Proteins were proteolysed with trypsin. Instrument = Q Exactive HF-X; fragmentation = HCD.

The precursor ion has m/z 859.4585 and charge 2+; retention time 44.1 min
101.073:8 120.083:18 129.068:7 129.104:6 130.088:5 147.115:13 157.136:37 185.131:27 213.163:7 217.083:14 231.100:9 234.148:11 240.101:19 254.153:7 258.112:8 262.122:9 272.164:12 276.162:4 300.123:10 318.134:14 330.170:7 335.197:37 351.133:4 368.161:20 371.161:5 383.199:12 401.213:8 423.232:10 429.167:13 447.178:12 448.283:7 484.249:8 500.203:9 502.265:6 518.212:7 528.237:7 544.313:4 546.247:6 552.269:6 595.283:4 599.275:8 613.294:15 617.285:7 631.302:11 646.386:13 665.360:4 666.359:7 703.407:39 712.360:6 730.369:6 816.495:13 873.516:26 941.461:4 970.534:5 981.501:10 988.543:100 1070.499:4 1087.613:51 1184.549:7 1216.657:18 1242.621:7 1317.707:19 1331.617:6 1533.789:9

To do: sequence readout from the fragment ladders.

Neutral precursor mass: 1716.902 Da, from m/z 859.4585 at charge 2+.

We read the y series from the C-terminus, starting from water plus a proton (19.018):
y1 147.115: +128.097 = K
y2 234.148: +87.033 = S
y3 335.197: +101.049 = T
y4 448.283: +113.086 = L/I
y6 646.386: +198.103 = a gap that fits P + T (order open)
y7 703.407: +57.021 = G
y8 816.495: +113.088 = L/I
y9 873.516: +57.021 = G
y10 988.543: +115.027 = maybe D
y11 1087.613: +99.070 = V
y12 1216.657: +129.044 = E
y13 1317.707: +101.050 = T
y15 1533.789: +216.082 = a gap that fits D + T, or E + S (order open)
Step from the final y ion to the whole peptide (MH+): 184.12 = a gap that fits A + L/I (order open)

From the N-terminus, the b series, with one proton (1.007) as its origin:
b2 185.131: +184.124 = a gap that fits A + L/I (order open)
b3 272.164: +87.033 = S
b4 401.213: +129.049 = E
b6 631.302: +230.089 = a gap that fits E + T, or M + V (order open)
b7 730.369: +99.067 = V

Sequence with mass gaps: (184.124 Da)SETEV(115.027 Da)GLG(198.103 Da)LTSK. Each L may be isoleucine.

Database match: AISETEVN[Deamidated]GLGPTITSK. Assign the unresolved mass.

184.124: AI, 184.121 by calculation
115.027: N[Deamidated], 115.027 by calculation
198.103: PT, 198.100 by calculation
The whole peptide comes to 1716.878 Da, against 1716.902 measured.

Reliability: 99%
Assignments:
988.543 y10
1087.613 y11
703.407 y7
157.136 a2
335.197 y3
185.131 b2
873.516 y9
1317.707 y13
1216.657 y12
613.294 b6-H2O
318.134 internal SET
217.083 internal SE
147.115 y1
646.386 y6
816.495 y8
272.164 b3
447.178 internal SETE
383.199 b4-H2O
234.148 y2
631.302 b6
300.123 internal SET-H2O
1533.789 y15
231.100 internal ET
484.249 b5-H2O
401.213 b4
254.153 b3-H2O
448.283 y4
330.170 internal ISE
712.360 b7-H2O
129.104 y1-H2O
730.369 b7
970.534 y10-H2O
130.088 y1-NH3
544.313 y11(2+)